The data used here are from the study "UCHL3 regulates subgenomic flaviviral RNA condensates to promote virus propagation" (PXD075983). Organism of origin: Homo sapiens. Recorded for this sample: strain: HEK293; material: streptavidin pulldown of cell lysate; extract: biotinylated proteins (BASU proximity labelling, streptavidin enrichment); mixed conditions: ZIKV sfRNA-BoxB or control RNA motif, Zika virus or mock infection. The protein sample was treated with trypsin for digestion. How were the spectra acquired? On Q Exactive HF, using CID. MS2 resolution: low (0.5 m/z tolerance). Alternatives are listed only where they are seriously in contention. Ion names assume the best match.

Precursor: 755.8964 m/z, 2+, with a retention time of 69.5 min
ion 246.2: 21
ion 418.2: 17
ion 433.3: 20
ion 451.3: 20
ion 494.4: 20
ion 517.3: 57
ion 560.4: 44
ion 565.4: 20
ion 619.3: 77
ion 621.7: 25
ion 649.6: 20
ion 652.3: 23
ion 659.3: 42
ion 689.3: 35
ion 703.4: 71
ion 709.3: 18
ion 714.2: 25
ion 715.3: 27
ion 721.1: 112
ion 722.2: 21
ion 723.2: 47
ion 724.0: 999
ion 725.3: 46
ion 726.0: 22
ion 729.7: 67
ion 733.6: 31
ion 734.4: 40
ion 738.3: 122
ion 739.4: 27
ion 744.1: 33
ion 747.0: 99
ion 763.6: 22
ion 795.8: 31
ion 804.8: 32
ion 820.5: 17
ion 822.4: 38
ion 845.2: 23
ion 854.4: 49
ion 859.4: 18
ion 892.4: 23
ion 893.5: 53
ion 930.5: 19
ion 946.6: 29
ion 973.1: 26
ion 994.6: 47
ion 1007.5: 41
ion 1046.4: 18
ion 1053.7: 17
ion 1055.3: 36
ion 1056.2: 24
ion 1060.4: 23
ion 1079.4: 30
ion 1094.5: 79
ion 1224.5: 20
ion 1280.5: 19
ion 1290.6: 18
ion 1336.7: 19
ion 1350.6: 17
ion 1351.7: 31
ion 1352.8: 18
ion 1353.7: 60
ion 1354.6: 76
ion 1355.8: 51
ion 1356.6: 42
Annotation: y2 = 246.2; y7 = 689.3; y10 = 946.6; b2 = 565.4; b3 = 652.3; b5 = 822.4; b8 = 1079.4; b11 = 1336.7; parent-H2O++ = 747.0
Best hit: [TMTpro]-M[Oxidation]LSGIGAEGEAR (high, 90%)
Elemental formula: C56[13C]7H108N16[15N]2O22S
Calculated mass: 1509.7782 Da
Precursor mass error: +0.0 ppm
Matched intensity: 9%
Bonds covered: 6 of 11
Protein match: Chromatin assembly factor 1 subunit B (CHAF1B, Q13112)
Taxon: Homo sapiens